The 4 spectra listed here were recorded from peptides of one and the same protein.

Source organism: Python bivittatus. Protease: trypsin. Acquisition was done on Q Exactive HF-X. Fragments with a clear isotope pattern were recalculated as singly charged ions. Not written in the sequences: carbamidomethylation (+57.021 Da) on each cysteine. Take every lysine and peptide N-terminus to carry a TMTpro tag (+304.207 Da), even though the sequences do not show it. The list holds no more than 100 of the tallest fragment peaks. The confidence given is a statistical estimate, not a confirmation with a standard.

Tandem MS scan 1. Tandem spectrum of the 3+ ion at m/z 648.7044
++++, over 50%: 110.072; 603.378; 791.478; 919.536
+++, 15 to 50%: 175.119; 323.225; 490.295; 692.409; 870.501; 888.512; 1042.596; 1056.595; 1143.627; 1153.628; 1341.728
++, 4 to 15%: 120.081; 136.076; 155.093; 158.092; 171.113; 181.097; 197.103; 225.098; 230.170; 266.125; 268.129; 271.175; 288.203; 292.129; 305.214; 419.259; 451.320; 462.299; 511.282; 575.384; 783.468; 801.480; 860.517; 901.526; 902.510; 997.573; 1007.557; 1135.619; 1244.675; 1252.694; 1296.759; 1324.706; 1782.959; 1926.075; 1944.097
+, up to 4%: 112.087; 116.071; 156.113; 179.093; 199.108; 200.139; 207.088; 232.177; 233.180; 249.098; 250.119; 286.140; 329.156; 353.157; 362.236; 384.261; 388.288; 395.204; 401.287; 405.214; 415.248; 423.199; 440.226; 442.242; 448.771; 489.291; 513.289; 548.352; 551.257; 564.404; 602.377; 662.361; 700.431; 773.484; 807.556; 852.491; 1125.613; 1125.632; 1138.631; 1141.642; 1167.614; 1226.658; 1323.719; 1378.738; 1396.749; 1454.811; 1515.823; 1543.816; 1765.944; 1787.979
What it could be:
1. GGALPTSHQVSGFLLR (0.99)
Peaks accounted for: b4 603.378, imm H 110.072, y7 791.478, y8 919.536, b3 490.295, y6 692.409, y12 1341.728, y9 1056.595, y1 175.119, b9 1153.628, b7 888.512, y10 1143.627, b7-H2O 870.501, precursor 1944.097, a4 575.384, b6 801.480, y8-NH3 902.510, y11 1244.675, internal SH 225.098, imm F 120.081, internal PT-H2O 181.097, internal HQ 266.125, whole tag 305.214, b8-H2O 1007.557, b2 419.259, y8-H2O 901.526, a3 462.299, internal SH-CO 197.103, y2-NH3 271.175, internal PTS-H2O 268.129, b9-H2O 1135.619, y2 288.203, internal PT-CO 171.113, b6-H2O 783.468, y12-NH3 1324.706, b10 1252.694, y1-NH3 158.092, internal SGF 292.129, a7 860.517, internal SHQ 353.157, internal PT 199.108, b8^2+ 513.289, y13 1454.811, internal PTSHQ 551.257, a13 1515.823, a9 1125.632, internal SGFL 405.214, y3 401.287, b5 700.431, b12 1396.749, b1 362.236, b13 1543.816, a6 773.484, y3-NH3 384.261, y10-H2O 1125.613, b12-H2O 1378.738, y12-H2O 1323.719, y4 548.352, imm R-NH3 112.087, internal SH-H2O 207.088, internal PTSH 423.199, y11-H2O 1226.658, y12-H2O^2+ 662.361, internal PTS 286.140

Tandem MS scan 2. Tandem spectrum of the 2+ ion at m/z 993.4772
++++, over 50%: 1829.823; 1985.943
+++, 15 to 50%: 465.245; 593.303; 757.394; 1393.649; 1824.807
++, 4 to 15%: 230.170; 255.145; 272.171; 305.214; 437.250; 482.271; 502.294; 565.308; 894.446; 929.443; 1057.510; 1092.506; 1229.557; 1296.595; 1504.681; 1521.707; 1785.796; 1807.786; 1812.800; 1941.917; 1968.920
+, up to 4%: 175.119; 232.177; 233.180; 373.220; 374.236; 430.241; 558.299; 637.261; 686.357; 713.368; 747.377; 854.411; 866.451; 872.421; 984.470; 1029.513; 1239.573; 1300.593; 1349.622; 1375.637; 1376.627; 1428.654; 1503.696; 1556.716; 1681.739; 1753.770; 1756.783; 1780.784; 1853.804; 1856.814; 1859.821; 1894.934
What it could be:
1. CQPGFYGDAQQGTPR (0.99)
Peaks accounted for: precursor 1985.943, y7 757.394, y13 1393.649, b2 593.303, b1 465.245, a2 565.308, b8 1229.557, y10 1092.506, y2-NH3 255.145, b5 894.446, y9 929.443, y12 1296.595, y2 272.171, a1 437.250, y14 1521.707, y14-NH3 1504.681, b6 1057.510, whole tag 305.214, y4 430.241, a5 866.451, b4 747.377, y11 1239.573, y14-H2O 1503.696, y13-NH3 1376.627, y5 558.299, precursor-H2O^2+ 984.470, b9 1300.593, y1 175.119, internal PGFYGD 637.261, y8 872.421, b10 1428.654, y6 686.357, y13-H2O 1375.637, b11 1556.716, a6 1029.513, y8-H2O 854.411, y3 373.220

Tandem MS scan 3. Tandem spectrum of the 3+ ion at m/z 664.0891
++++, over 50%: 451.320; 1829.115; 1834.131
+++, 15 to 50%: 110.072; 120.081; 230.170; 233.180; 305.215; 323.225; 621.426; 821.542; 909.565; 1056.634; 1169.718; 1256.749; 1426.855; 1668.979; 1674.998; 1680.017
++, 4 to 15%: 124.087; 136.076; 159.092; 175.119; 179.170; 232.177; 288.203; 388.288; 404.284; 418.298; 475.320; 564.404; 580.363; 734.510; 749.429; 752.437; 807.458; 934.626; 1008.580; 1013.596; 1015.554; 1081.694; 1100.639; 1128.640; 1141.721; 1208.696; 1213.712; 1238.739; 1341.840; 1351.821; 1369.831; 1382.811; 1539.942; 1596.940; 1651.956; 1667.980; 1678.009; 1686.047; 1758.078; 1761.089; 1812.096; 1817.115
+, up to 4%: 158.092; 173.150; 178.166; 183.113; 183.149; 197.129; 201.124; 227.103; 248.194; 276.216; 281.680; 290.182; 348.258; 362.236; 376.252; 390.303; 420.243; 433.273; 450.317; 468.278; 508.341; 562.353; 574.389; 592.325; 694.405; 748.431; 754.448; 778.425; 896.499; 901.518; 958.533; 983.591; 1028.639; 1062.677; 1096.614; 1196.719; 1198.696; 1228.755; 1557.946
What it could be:
1. GKDFISLGLK (0.99)
Peaks accounted for: y1 451.320, b3 909.565, y3 621.426, y5 821.542, whole tag 305.215, b4 1056.634, b5 1169.718, imm F 120.081, b8 1426.855, b6 1256.749, y2 564.404, y4 734.510, a5 1141.721, y7 1081.694, b7 1369.831, b6-H2O 1238.739, b9 1539.942, y6 934.626, b7-H2O 1351.821, a7 1341.840, a4 1028.639, y8 1196.719, b1 362.236, a6 1228.755

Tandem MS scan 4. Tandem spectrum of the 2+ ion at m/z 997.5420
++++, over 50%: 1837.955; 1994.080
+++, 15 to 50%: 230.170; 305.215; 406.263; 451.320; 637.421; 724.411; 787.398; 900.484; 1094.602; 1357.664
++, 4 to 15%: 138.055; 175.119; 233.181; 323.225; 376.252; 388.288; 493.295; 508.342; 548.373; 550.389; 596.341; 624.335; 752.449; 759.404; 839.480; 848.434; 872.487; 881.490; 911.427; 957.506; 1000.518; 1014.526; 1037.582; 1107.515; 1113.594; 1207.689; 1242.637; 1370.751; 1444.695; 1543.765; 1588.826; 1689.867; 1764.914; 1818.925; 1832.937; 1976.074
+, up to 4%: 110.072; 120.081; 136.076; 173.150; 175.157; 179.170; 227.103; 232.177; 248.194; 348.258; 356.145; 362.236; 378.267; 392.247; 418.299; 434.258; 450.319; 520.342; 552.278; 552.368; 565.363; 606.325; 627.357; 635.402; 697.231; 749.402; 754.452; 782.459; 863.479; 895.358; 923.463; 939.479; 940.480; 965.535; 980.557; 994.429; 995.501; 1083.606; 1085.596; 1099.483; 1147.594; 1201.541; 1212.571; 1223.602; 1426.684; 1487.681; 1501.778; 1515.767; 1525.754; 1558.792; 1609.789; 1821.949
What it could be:
1. TSMYLGGVEDSVK (0.99)
Peaks accounted for: precursor 1994.080, y1 451.320, b4 787.398, y3 637.421, y8 1094.602, b5 900.484, b10 1357.664, whole tag 305.215, b1 406.263, b3 624.335, b2 493.295, b7 1014.526, y5 881.490, y9 1207.689, b6 957.506, y4 752.449, b8 1113.594, a4 759.404, b9 1242.637, y2 550.389, b12 1543.765, y10 1370.751, y7 1037.582, a3 596.341, b11 1444.695, y12 1588.826, a5 872.487, y6 980.557, b12-H2O 1525.754, imm Y 136.076, b3-H2O 606.325, a1 378.267, a12 1515.767, a8 1085.596, y11 1501.778, y5-H2O 863.479, b11-H2O 1426.684

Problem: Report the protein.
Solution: Basement membrane-specific heparan sulfate proteoglycan core protein (HSPG2, A0A9F5JAX4).